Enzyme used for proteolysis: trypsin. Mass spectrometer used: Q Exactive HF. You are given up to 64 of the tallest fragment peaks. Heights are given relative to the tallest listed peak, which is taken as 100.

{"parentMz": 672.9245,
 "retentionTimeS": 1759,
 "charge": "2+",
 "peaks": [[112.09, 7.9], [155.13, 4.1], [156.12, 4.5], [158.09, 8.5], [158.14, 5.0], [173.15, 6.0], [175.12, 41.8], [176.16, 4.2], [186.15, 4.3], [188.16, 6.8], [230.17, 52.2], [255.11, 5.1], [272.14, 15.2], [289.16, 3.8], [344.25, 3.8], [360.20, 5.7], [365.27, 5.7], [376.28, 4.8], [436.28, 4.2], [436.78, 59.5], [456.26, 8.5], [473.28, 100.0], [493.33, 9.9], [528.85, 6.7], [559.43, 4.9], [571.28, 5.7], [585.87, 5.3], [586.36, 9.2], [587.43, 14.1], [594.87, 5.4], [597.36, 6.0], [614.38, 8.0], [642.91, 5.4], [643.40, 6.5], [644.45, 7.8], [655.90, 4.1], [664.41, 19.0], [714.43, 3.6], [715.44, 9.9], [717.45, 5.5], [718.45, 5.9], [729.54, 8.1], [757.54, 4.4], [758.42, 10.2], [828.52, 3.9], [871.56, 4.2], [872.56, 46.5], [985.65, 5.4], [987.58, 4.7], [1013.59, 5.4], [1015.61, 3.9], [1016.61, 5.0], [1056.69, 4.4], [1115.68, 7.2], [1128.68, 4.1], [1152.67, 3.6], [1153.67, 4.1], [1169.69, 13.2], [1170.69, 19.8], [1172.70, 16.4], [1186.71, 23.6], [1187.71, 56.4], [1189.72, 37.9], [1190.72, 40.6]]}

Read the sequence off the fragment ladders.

The precursor at m/z 672.9245, charge 2+, has a neutral mass of 1343.834 Da.

y ions in order from the C-terminus, measured from water plus a proton (19.018):
y1 175.12: +156.10 = R
y2 289.16: +114.04 = N
y3 360.20: +71.04 = A
y4 473.28: +113.08 = L/I
y? 758.42: +285.14 = a gap (could be E + R, or V + W, in either order)
End of the y ladder to MH+: 586.42 = K(+229.16) with the terminal +229.16

Here is the b series, read from the N-terminus and starting from a proton (1.007):
b1 587.43: +586.42 = K(+229.16) with the terminal +229.16
b2 644.45: +57.02 = G
b3 757.54: +113.09 = L/I
b4 872.56: +115.02 = D
b5 985.65: +113.09 = L/I
b6 1056.69: +71.04 = A
What is left from the last b ion to MH+ less water: 270.14 = a gap (could be N + R, in either order)

matched_peptide = [TMT6plex]-K[TMT6plex]GIDLANR; calculated_mass = 1343.829 Da. Caveat: nothing in these steps tells L from I.

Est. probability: 99%
Fragment ions: y4 (473.28) | b4++ (436.78) | whole tag (230.17) | b4 (872.56) | y1 (175.12) | precursor-NH3++ (664.41) | y2-NH3 (272.14) | b1 (587.43) | y7 (758.42) | b5++ (493.33) | y1-NH3 (158.09) | y4-NH3 (456.26) | a3 (729.54) | Imm-R-NH3 (112.09) | b2 (644.45) | b6++ (528.85) | y5-NH3 (571.28) | y3 (360.20) | b5 (985.65) | b7++ (585.87) | a1 (559.43) | b3 (757.54) | b6 (1056.69) | y2 (289.16)